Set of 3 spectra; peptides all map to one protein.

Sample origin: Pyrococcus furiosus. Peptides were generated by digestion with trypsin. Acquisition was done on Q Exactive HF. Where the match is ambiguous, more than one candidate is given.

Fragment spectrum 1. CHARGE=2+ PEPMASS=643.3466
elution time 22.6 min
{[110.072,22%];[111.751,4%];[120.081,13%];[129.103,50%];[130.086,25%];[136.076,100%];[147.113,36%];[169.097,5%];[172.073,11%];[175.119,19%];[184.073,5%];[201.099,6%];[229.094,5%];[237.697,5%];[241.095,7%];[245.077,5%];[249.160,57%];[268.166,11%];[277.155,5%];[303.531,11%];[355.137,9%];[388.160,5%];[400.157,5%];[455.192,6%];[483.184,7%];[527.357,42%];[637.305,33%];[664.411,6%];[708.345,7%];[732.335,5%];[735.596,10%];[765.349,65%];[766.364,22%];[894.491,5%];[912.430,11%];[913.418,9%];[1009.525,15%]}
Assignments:
* 110.07 = H immonium
* 129.10 = y1-H2O
* 130.09 = y1-NH3
* 136.08 = Y immonium
* 147.11 = y1
* 169.10 = int(PA)
* 245.08 = int(DE)
* 249.16 = a2
* 268.17 = int(PAV)
* 277.16 = b2
* 483.18 = int(DETH)
* 527.36 = y5
* 664.41 = y6
* 894.49 = y8
* 1009.53 = y9
Sequence: LYDETHPAVLK (0.99)

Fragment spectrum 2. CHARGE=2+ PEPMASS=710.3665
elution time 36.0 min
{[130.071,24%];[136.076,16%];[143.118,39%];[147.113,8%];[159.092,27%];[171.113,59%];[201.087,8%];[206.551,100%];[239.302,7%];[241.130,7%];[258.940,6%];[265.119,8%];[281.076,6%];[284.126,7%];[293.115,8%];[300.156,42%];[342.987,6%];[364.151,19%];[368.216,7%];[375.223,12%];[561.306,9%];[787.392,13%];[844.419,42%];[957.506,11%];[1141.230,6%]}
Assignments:
* 136.08 = Y immonium
* 143.12 = a2
* 147.11 = y1
* 159.09 = W immonium
* 171.11 = b2
* 201.09 = int(AE)
* 265.12 = int(EY-CO)
* 284.13 = int(GPE)
* 293.12 = int(EY)
* 300.16 = b3
* 364.15 = int(AEY)
* 375.22 = y3
* 561.31 = y4
* 787.39 = y6
* 844.42 = y7
* 957.51 = y8
Sequence: VAEYLGPEWVEK (0.99)

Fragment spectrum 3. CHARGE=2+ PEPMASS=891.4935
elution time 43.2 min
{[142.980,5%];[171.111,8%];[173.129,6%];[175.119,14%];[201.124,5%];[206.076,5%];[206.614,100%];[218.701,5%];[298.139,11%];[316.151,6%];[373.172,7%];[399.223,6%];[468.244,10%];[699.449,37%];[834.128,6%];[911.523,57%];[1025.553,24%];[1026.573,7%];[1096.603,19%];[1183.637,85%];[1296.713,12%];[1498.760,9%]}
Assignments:
* 171.11 = b2
* 175.12 = y1
* 298.14 = int(IDS-H2O)
* 316.15 = int(IDS)
* 399.22 = b4
* 468.24 = b5-H2O
* 699.45 = y6
* 911.52 = y8
* 1025.55 = y9
* 1096.60 = y10
* 1183.64 = y11
* 1296.71 = y12
* 1498.76 = y14
Sequence: LGIDSISANPDAVQLIR (0.99)

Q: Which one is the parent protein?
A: Phosphoenolpyruvate synthase (ppsA, P42850).

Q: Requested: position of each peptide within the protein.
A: VAEYLGPEWVEK (301-312), LYDETHPAVLK (727-737), LGIDSISANPDAVQLIR (772-788).

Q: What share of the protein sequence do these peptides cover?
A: Out of 817 residues, 40; that is 5%.